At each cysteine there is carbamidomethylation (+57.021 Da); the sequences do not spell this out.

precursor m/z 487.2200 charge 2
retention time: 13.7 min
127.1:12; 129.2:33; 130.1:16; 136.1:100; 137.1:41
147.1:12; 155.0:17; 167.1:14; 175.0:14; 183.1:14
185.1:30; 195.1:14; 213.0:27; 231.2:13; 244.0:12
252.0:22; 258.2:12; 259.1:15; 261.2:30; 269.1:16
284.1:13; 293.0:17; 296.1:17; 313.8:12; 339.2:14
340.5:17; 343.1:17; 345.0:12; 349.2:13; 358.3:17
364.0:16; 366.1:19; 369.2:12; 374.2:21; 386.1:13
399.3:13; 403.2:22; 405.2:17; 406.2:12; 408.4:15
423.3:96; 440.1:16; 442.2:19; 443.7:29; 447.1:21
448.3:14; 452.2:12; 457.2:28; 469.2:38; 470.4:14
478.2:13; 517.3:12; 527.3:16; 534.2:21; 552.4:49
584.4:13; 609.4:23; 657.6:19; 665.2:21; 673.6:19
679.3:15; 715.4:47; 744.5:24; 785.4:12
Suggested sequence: EEYEGPNK(+8)
Match probability: 99%
PTMs: a heavy SILAC label on K8 | Precursor mass error: -2.6 ppm | Intensity explained: 28% | Protein match: Splicing factor, proline- and glutamine-rich (SFPQ, P23246) | Position in protein: 696-703 | Taxon: Homo sapiens | Precursor neutral mass: 972.425 Da | Residues whose order the peaks leave open: none
Peaks accounted for:
- 155.0: y1 +K(+8)
- 269.1: y2 +N
- 366.1: y3 +P
- 423.3: y4 +G
- 552.4: y5 +E
- 715.4: y6 +Y
- 259.1: b2 +EE
- 231.2: a2
- 478.2: precursor-18(2+)
- 136.1: Y immonium

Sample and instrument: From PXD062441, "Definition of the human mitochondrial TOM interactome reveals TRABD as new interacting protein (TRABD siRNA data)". Taxon: Homo sapiens. Sample details: strain: HEK293 Flp-In T-REx; material: whole cell lysate; medium: SILAC DMEM high glucose with 10% dialyzed FBS; time: 72 h after siRNA transfection; silac mix: TRABD siRNA versus non-targeting siRNA. Enzymatic digestion was performed using trypsin. The measurements used Orbitrap Ascend as the mass spectrometer and HCD for fragmentation. MS2 resolution: low (0.5 m/z tolerance).